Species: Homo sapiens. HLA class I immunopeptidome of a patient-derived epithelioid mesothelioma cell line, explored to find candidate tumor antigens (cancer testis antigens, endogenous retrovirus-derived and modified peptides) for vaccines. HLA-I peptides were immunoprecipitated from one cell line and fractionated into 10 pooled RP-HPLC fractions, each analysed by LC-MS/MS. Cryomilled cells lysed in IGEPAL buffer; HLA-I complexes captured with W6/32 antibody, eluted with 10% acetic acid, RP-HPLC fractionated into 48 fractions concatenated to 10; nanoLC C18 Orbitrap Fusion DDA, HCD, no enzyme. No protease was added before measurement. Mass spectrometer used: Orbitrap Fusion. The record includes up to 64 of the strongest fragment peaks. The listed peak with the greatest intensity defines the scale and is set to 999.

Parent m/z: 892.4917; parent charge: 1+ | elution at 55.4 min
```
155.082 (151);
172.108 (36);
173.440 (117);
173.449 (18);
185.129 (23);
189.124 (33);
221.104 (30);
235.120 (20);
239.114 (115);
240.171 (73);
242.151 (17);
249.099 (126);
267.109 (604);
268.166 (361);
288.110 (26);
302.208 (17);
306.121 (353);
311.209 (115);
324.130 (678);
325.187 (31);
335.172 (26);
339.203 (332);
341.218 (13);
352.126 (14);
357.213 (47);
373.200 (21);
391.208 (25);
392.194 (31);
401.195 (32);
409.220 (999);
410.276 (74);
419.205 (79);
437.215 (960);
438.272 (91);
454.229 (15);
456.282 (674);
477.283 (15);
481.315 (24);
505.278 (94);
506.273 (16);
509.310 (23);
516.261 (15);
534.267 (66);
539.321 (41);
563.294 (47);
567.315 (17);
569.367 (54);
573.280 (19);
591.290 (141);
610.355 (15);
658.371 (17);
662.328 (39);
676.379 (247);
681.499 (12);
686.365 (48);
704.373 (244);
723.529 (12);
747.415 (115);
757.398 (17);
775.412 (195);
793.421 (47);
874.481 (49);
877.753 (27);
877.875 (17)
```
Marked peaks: 409.220 a4; 437.215 b4; 324.130 b3; 456.282 y5; 267.109 b2; 268.166 int GLP; 339.203 int PGLA; 676.379 a7; 704.373 b7; 775.412 b8; 155.082 int PG; 591.290 b6; 747.415 a8; 239.114 a2; 419.205 b4-H2O; 534.267 b5; 569.367 y6; 874.481 precursor-H2O; 686.365 b7-H2O; 563.294 a6; 189.124 y2; 325.187 int GLPG; 185.129 int LA; 573.280 b6-H2O; 302.208 y3; 242.151 int GLA; 757.398 b8-H2O; 506.273 a5; 516.261 b5-H2O; 341.218 y4-H2O
Best hit: HEGLPGLAV, almost certain
Backbone bonds with an ion: 7 of 8 | Taxon: Homo sapiens | Observed mass: 891.484 Da | Stretches of unproven order: H1-E2